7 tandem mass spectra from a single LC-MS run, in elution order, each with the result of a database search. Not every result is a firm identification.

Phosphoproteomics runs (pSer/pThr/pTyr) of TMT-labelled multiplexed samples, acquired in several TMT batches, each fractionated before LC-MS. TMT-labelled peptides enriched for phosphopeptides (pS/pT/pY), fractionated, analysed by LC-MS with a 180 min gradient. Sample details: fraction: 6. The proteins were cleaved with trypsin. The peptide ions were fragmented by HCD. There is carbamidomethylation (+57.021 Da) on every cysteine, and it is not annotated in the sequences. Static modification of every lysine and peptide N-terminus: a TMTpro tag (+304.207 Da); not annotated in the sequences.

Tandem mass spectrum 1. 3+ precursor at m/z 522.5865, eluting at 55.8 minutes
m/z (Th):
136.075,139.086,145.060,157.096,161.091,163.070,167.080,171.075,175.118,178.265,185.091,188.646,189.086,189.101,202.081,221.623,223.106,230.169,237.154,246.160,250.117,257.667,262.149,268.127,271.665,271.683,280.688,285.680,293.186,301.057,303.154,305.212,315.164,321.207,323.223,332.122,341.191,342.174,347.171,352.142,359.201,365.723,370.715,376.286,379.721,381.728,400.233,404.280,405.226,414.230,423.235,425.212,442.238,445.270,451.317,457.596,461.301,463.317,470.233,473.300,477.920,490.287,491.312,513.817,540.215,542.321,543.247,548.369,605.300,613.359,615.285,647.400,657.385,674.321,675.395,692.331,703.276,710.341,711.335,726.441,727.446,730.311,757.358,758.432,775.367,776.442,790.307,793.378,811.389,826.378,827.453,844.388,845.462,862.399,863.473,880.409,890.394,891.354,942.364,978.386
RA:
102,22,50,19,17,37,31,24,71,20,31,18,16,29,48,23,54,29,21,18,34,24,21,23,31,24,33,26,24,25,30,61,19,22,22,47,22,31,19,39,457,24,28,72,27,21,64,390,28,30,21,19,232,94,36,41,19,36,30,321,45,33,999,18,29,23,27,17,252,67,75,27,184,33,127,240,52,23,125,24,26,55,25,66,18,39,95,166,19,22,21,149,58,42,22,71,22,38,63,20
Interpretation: VSPSTSYT[Phospho]PSR [99%]
Precursor error: -5.2 ppm
Ions assigned:
- Y immonium, 136.075
- int(SP-CO), 157.096
- int(ST-CO), 161.091
- int(SP-H2O), 167.080
- int(ST-H2O), 171.075
- y1, 175.118
- int(SP), 185.091
- int(ST), 189.086
- y4-H3PO4++, 221.623
- y2, 262.149
- y5-H3PO4++, 303.154
- cleaved tag, 305.212
- y3-H2O, 341.191
- y3-NH3, 342.174
- y5++, 352.142
- y3, 359.201
- a1, 376.286
- b1, 404.280
- y4-H3PO4, 442.238
- a2, 463.317
- b2-H2O, 473.300
- b2, 491.312
- y4, 540.215
- y5-H3PO4, 605.300
- a4, 647.400
- b4-H2O, 657.385
- b4, 675.395
- y6-H3PO4, 692.331
- y5, 703.276
- b5-H2O, 758.432
- b5, 776.442
- y6, 790.307
- y7-H3PO4, 793.378
- b6-H2O, 845.462
- b6, 863.473
- y8-H3PO4, 880.409
- y7, 891.354
- y8, 978.386

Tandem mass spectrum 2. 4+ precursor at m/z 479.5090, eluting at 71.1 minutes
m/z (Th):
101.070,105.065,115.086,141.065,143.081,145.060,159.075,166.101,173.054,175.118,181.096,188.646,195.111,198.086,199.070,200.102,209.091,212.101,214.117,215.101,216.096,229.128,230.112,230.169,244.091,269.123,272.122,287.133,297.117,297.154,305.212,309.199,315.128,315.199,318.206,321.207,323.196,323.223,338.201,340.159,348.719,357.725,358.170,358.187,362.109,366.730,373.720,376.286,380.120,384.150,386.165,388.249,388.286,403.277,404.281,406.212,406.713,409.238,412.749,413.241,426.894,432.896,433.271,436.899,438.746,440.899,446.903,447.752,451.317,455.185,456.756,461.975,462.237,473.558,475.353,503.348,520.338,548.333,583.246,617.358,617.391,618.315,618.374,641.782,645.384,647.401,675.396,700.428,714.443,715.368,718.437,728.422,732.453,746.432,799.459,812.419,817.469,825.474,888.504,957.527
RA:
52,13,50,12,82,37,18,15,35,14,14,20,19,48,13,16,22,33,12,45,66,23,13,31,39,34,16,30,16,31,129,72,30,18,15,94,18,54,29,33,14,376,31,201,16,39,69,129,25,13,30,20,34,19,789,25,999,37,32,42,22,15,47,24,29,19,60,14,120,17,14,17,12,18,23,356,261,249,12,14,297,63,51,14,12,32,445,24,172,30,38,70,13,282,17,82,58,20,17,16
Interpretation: VVN[Deamidated]GAAASQPPS[Phospho]K [75%] or anything else [25%]
Ions assigned:
- Q immonium, 101.070
- int(AA-CO), 115.086
- int(AS-H2O), 141.065
- int(AA), 143.081
- int(N[Deamidated]G-CO), 145.060
- int(AS), 159.075
- int(N[Deamidated]G), 173.054
- int(PP), 195.111
- int(SQ-H2O), 198.086
- int(GAA), 200.102
- int(AAS-H2O), 212.101
- int(AAA), 214.117
- int(VN[Deamidated]), 215.101
- int(SQ), 216.096
- int(AAS), 230.112
- int(N[Deamidated]GA), 244.091
- int(ASQ-H2O), 269.123
- int(VN[Deamidated]G), 272.122
- int(ASQ), 287.133
- cleaved tag, 305.212
- y3-H3PO4++, 309.199
- int(N[Deamidated]GAA), 315.128
- y4-H3PO4++, 357.725
- int(AASQ), 358.170
- y3++, 358.187
- int(PPS[Phospho]), 362.109
- a1, 376.286
- b1, 404.281
- y4++, 406.713
- y1, 451.317
- a2, 475.353
- b2, 503.348
- y2-H3PO4, 520.338
- y3-H3PO4, 617.391
- y2, 618.315
- b3, 618.374
- a4, 647.401
- b4, 675.396
- y4-H3PO4, 714.443
- y3, 715.368
- a5, 718.437
- b5-H2O, 728.422
- b5, 746.432
- b6-H2O, 799.459
- y4, 812.419
- b6, 817.469
- b7, 888.504
- b8-H2O, 957.527

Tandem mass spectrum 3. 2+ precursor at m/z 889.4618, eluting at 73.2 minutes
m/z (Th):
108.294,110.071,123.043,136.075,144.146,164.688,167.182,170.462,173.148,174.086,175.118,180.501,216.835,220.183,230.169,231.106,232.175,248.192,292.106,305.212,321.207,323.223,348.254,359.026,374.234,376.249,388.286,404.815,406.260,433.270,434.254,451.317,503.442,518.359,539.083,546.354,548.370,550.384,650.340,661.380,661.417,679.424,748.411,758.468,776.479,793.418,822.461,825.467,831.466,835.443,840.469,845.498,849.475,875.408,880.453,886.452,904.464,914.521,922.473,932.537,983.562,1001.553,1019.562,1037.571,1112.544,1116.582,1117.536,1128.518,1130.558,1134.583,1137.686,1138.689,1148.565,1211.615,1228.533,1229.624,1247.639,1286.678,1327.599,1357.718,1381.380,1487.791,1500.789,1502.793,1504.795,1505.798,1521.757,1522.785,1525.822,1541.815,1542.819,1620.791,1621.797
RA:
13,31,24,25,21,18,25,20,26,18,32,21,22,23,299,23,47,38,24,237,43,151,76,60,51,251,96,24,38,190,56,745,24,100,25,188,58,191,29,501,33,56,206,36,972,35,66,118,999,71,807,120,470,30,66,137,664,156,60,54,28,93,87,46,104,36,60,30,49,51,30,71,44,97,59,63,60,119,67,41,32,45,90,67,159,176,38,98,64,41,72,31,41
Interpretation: AGIDSSS[Phospho]PEVK [99%]
Precursor error: -3.7 ppm; Cleavage: one end was not made by the enzyme
Ions assigned:
- cleaved tag, 305.212
- a1, 348.254
- b1, 376.249
- b2, 433.270
- y1, 451.317
- a3, 518.359
- b3, 546.354
- y2, 550.384
- b4, 661.380
- y3-H2O, 661.417
- y3, 679.424
- b5, 748.411
- y4-H2O, 758.468
- y4, 776.479
- b6, 835.443
- p-H3PO4++, 840.469
- y5-H3PO4, 845.498
- p-H2O++, 880.453
- b7-H3PO4, 904.464
- y6-H3PO4, 932.537
- y7-H3PO4, 1019.562
- y7, 1117.536
- b9-H3PO4, 1130.558
- y8-H3PO4, 1134.583
- b9, 1228.533
- b10-H3PO4, 1229.624
- b10, 1327.599

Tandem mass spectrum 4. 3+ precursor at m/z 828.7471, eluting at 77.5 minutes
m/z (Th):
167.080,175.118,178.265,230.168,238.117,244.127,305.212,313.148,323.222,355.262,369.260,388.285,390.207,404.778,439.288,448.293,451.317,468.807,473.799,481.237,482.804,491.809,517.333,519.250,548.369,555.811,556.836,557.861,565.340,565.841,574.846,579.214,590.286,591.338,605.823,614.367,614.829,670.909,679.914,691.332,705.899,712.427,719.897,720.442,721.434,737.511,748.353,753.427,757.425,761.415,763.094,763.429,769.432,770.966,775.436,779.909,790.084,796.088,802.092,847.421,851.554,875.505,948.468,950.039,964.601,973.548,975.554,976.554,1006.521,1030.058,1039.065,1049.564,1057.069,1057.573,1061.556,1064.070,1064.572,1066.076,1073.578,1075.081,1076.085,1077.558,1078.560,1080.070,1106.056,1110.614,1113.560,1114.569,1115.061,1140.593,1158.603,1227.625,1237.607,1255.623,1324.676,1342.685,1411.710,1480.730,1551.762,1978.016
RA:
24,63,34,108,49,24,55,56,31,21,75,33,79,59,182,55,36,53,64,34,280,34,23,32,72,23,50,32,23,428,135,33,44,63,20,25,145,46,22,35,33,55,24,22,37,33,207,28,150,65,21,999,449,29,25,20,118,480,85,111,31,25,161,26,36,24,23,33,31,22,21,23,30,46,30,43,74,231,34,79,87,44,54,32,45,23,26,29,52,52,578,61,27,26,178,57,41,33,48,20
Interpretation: KAS[Phospho]SPS[Phospho]PLTVGTAESQR [90%] or KASS[Phospho]PS[Phospho]PLTVGTAESQR [10%]
Precursor error: -5.0 ppm
Ions assigned for the first candidate:
- y1, 175.118
- cleaved tag, 305.212
- b1++, 369.260
- y3, 390.207
- b2++, 404.778
- b3-H3PO4++, 439.288
- b4-H3PO4++, 482.804
- y4, 519.250
- y5, 590.286
- b6-H3PO4++, 614.829
- y6, 691.332
- b8-H3PO4++, 719.897
- b1, 737.511
- y7, 748.353
- p-H3PO4+++, 796.088
- y8, 847.421
- y9, 948.468
- b4-H3PO4, 964.601
- b3, 975.554
- y10, 1061.556
- y11-H2O, 1140.593
- y11, 1158.603
- y12-H3PO4, 1227.625
- y13-H3PO4, 1324.676
- y14-H3PO4, 1411.710

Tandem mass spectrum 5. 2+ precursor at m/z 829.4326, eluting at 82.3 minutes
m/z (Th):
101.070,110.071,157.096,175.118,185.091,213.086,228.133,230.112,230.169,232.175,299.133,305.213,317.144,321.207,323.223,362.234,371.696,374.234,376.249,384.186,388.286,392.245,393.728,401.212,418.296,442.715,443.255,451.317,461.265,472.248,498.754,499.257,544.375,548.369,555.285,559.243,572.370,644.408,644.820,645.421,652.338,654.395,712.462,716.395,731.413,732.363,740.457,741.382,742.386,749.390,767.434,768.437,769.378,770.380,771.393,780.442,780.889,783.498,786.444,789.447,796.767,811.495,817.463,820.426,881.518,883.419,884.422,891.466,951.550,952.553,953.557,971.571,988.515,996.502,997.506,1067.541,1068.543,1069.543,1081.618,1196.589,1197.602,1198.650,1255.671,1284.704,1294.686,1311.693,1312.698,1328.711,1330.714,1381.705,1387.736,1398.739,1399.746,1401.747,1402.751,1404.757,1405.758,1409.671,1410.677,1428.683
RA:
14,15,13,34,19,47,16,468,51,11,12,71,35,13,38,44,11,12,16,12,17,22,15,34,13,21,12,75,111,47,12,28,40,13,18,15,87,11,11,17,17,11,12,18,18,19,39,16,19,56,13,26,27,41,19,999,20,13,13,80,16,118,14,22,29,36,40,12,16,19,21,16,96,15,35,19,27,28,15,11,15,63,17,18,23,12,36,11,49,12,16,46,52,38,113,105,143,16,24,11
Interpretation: GPLPAAPPT[Phospho]APER [99%]
Precursor error: -3.3 ppm
Ions assigned:
- y1, 175.118
- cleaved tag, 305.213
- b1, 362.234
- y3-NH3, 384.186
- y3, 401.212
- y4, 472.248
- a3, 544.375
- y5-H3PO4, 555.285
- b3, 572.370
- y6-H3PO4, 652.338
- a5, 712.462
- b5, 740.457
- y7-H3PO4, 749.390
- p-H3PO4++, 780.442
- a6, 783.498
- b6, 811.495
- p-H2O++, 820.426
- y9-H3PO4, 891.466
- y10-H3PO4, 988.515
- y12-H3PO4, 1198.650

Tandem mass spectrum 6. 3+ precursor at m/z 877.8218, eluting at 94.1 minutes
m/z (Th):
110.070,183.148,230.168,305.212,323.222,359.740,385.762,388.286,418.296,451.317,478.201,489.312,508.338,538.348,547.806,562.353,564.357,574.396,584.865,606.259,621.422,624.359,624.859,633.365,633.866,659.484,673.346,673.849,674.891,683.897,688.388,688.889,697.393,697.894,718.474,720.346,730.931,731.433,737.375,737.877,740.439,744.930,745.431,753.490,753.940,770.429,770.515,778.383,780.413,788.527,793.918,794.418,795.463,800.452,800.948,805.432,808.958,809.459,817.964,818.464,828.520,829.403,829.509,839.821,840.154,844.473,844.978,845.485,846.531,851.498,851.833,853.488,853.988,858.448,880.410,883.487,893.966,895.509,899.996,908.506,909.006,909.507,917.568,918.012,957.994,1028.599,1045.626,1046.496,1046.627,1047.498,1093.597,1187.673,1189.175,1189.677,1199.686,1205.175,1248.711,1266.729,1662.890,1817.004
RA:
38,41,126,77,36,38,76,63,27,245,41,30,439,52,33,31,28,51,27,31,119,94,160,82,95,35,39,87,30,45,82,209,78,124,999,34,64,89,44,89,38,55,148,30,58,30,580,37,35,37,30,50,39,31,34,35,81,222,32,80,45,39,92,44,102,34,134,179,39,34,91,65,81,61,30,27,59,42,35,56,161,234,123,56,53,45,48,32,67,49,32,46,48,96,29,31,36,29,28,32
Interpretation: LRLT[Phospho]PQHDQIQAQPLGK [95%]
Precursor error: -4.5 ppm
Ions assigned:
- H immonium, 110.070
- cleaved tag, 305.212
- y4++, 359.740
- b4-H3PO4++, 385.762
- b1, 418.296
- y1, 451.317
- int(PQHD), 478.201
- y2, 508.338
- b2, 574.396
- int(PQHDQ), 606.259
- y3, 621.422
- b8-H3PO4++, 624.359
- a3, 659.484
- b8++, 673.346
- b9-H3PO4++, 688.388
- y4, 718.474
- b9++, 737.375
- b10-H3PO4++, 744.930
- b4-H3PO4, 770.515
- b10++, 793.918
- b10++ 13C, 794.418
- b11-H3PO4++, 808.958
- y5-NH3, 829.509
- b12-H3PO4++, 844.473
- y5, 846.531
- b13-H3PO4++, 908.506
- y6, 917.568
- y7-NH3, 1028.599
- y7, 1045.626
- b6, 1093.597

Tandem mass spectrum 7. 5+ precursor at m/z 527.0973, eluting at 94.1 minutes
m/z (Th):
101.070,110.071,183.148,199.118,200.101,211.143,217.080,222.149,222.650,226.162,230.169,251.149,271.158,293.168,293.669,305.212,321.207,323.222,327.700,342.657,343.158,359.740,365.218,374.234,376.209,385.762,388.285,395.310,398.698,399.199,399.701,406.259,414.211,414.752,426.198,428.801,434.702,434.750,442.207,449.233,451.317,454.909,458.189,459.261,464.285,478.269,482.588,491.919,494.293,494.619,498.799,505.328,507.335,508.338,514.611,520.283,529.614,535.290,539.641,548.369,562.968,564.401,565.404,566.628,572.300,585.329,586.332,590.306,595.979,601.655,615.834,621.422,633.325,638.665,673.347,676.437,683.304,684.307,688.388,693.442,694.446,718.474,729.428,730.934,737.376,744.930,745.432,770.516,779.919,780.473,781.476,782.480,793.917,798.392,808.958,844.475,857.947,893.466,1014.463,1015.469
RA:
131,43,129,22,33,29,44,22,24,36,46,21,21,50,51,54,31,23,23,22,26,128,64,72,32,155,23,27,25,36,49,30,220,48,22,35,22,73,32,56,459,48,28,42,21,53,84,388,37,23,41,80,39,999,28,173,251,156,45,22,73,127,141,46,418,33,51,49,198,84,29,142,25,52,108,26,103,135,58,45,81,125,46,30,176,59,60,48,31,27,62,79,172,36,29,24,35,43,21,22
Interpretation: LRLT[Phospho]PQHDQIQAQPLGK [95%]
Precursor error: -2.0 ppm
Ions assigned:
- Q immonium, 101.070
- H immonium, 110.071
- int(PL-CO), 183.148
- int(QA), 200.101
- int(PL), 211.143
- y1++, 226.162
- cleaved tag, 305.212
- y4++, 359.740
- b4-H3PO4++, 385.762
- b4++, 434.750
- b8+++, 449.233
- y1, 451.317
- b9+++, 491.919
- y2, 508.338
- b10+++, 529.614
- b11+++, 572.300
- b12+++, 595.979
- b7++, 615.834
- y3, 621.422
- b13+++, 638.665
- b8++, 673.347
- b9-H3PO4++, 688.388
- y4, 718.474
- b9++, 737.376
- b10-H3PO4++, 744.930
- b10-H3PO4++ 13C, 745.432
- b4-H3PO4, 770.516
- b10++, 793.917
- b11-H3PO4++, 808.958
- b12-H3PO4++, 844.475
- b11++, 857.947
- b12++, 893.466